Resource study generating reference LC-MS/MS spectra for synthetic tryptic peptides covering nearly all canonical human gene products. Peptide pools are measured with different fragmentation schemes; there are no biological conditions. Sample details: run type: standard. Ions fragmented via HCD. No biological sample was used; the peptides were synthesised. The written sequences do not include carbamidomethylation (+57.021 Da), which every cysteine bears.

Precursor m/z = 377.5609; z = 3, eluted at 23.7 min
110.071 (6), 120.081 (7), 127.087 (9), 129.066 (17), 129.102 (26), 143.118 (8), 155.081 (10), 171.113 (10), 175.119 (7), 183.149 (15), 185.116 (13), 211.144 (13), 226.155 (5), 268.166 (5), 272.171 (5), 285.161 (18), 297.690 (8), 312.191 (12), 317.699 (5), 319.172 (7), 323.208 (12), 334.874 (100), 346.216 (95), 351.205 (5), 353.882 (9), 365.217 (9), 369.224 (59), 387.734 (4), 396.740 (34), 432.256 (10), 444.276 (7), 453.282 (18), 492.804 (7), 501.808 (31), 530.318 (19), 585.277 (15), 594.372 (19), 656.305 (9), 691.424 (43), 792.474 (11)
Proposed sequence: AGPLTPPKPPR
Match probability: 99%
Also possible: none
Modifications: none | Mass error: +0.1 ppm | Share of listed intensity explained: 81% | Bond coverage: 9 of 10 | Measured neutral mass: 1129.661 Da
Assignments:
m/z 175.119: y1
m/z 272.171: y2
m/z 369.224: y3
m/z 185.116: y3²⁺
m/z 594.372: y5
m/z 297.690: y5²⁺
m/z 691.424: y6
m/z 346.216: y6²⁺
m/z 792.474: y7
m/z 396.740: y7²⁺
m/z 453.282: y8²⁺
m/z 501.808: y9²⁺
m/z 334.874: y9³⁺
m/z 530.318: y10²⁺
m/z 353.882: y10³⁺
m/z 129.066: b2
m/z 387.734: y7-H2O²⁺
m/z 444.276: y8-H2O²⁺
m/z 492.804: y9-H2O²⁺
m/z 127.087: GP-CO internal
m/z 155.081: GP internal
m/z 183.149: PL-CO internal
m/z 211.144: PL internal
m/z 226.155: PK internal
m/z 268.166: GPL internal
m/z 312.191: PLT internal
m/z 323.208: PPK internal